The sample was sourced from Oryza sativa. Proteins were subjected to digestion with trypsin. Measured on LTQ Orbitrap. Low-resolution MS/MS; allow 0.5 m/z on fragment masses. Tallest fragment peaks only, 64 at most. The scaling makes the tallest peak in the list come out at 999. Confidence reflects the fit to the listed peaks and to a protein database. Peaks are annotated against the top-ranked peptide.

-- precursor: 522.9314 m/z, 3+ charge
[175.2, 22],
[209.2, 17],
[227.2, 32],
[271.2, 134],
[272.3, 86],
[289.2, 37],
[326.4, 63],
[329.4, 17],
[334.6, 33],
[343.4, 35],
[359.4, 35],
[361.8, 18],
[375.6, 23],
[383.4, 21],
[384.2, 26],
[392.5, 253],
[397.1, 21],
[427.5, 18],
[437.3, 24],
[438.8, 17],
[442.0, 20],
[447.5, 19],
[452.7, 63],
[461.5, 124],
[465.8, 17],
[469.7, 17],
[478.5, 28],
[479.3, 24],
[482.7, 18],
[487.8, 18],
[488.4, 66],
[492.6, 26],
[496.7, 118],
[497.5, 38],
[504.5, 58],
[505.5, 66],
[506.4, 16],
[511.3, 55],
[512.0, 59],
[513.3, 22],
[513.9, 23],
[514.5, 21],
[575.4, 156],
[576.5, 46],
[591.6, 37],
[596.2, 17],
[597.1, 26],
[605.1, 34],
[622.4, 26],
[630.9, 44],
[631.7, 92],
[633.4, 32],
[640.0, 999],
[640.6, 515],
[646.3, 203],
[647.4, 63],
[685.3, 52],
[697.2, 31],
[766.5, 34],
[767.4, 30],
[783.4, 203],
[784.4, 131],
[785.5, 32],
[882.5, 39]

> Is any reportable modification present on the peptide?
Yes, it has carbamidomethylation on C1.

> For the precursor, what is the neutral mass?
Evaluating 3 × (m/z − 1.00728) gives 1565.772 Da.

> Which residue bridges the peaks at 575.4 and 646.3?
gap=70.9; residue=alanine (A); residue mass=71.0

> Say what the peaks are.
175.2 = y1 | 359.4 = y3 | 575.4 = y5 | 646.3 = y6 | 783.4 = y7 | 392.5 = y7^2 | 882.5 = y8 | 640.0 = y12^2 | 289.2 = b2 | 685.3 = b6 | 461.5 = b8^2 | 496.7 = b9^2 | 640.6 = b12^2 | 271.2 = y2-NH3 or b2-H2O | 576.5 = y5 M+1 | 647.4 = y6 M+1

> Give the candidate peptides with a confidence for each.
- C(cam)KPNNAVHASEALR [99%]

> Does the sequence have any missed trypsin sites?
No site was missed.

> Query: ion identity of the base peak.
m/z 640.0 = y12^2; the last 12 residues (PNNAVHASEALR), charge 2+.

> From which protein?
Large ribosomal subunit protein uL16y (SG12, Q0DKF0), residues 140 to 153 (shared; other genes: 1).

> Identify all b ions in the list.
b2, b6, b8, b9 and b12.